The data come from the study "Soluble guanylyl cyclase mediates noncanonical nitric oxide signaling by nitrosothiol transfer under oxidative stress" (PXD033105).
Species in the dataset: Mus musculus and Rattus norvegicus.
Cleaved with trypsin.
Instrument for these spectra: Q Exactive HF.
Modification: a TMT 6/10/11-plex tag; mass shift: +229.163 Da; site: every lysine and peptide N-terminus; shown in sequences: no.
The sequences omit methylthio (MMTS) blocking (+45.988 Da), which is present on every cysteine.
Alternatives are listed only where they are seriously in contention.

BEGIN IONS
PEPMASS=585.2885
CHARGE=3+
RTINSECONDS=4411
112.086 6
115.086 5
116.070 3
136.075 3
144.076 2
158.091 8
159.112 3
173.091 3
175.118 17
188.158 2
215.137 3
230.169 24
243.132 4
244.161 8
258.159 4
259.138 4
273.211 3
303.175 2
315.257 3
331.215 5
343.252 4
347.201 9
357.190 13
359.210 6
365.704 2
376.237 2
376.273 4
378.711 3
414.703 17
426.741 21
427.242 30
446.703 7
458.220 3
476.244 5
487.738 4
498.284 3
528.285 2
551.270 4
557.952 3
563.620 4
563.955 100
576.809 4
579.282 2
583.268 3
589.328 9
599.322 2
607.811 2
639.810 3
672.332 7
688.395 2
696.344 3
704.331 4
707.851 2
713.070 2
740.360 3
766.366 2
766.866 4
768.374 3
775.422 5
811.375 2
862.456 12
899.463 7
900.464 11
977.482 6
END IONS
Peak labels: y1 +R at 175.12, y3 +AT at 347.20, y4 +E at 476.24, y5 +L at 589.33, y6 +V at 688.40, y7 +S at 775.42, y8 +S at 862.46, y9 +D at 977.48, b1 +E at 359.21, b2^2+ +R at 258.16, b5^2+ +M[Oxidation]DD at 446.70, b8^2+ +SSV at 583.27, b9^2+ +L at 639.81, b10^2+ +E at 704.33, y1-NH3 at 158.09, y2-NH3 at 259.14, b2-NH3 at 498.28, a1 at 331.22, precursor-CH4SO^3+ at 563.96, precursor-H2O^3+ at 579.28, Imm-R-NH3 at 112.09, whole tag at 230.17
Call: ERM[Oxidation]DDSSVLEATR
Conf.: 0.99
Not ruled out: none found
Modified residues: oxidation on M3
Precursor mass error: -4.5 ppm
Intensity explained: 54%
Bond coverage: 10 of 12
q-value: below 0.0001